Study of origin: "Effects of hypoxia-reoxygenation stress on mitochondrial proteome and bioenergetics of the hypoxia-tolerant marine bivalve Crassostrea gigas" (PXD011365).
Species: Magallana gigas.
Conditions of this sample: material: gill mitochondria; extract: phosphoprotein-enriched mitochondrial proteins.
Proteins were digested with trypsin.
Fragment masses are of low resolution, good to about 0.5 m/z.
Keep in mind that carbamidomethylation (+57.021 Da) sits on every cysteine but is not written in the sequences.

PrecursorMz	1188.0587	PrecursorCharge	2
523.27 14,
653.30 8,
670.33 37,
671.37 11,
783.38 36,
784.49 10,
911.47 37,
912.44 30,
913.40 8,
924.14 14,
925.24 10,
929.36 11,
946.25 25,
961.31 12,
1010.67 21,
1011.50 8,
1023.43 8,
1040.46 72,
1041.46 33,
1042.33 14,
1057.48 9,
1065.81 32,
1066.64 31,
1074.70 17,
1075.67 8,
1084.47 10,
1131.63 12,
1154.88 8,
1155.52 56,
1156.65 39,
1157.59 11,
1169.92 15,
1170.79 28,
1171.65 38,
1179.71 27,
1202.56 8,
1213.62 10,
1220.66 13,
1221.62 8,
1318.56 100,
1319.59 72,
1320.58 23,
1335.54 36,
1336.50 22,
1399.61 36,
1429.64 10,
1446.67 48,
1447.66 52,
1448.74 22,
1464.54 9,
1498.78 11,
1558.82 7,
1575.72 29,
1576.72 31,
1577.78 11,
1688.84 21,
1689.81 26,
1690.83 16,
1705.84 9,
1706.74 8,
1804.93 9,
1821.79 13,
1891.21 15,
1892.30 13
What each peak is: 523.27: y(4), 670.33: y(5), 783.38: y(6), 911.47: y(7), 1040.46: y(8), 1155.52: y(9), 1318.56: y(10), 1446.67: y(11), 1575.72: y(12), 1688.84: y(13), 946.25: y(15)^2+, 1010.67: y(16)^2+, 1074.70: y(17)^2+, 929.36: b(8), 1057.48: b(9), 1220.66: b(10), 1335.54: b(11), 1464.54: b(12), 1705.84: b(14), 653.30: y(5)-NH3, 1023.43: y(8)-NH3, 1429.64: y(11)-NH3, 1558.82: y(12)-NH3, 1202.56: b(10)-H2O, 671.37: y(5) isotope, 784.49: y(6) isotope, 1041.46: y(8) isotope, 1156.65: y(9) isotope, 1221.62: b(10) isotope, 1319.59: y(10) isotope, 1336.50: b(11) isotope, 1576.72: y(12) isotope, 1689.81: y(13) isotope, 1706.74: b(14) isotope
ID: NIQESDLEKYDEQIFNYAR
ID confidence: secure
Modified residues: none
Precursor error: -2.1 ppm
Matched intensity: 62%
Cleavages seen: 13 of 18
Stretches of unproven order: N1-I2, S5-D6, N16-R19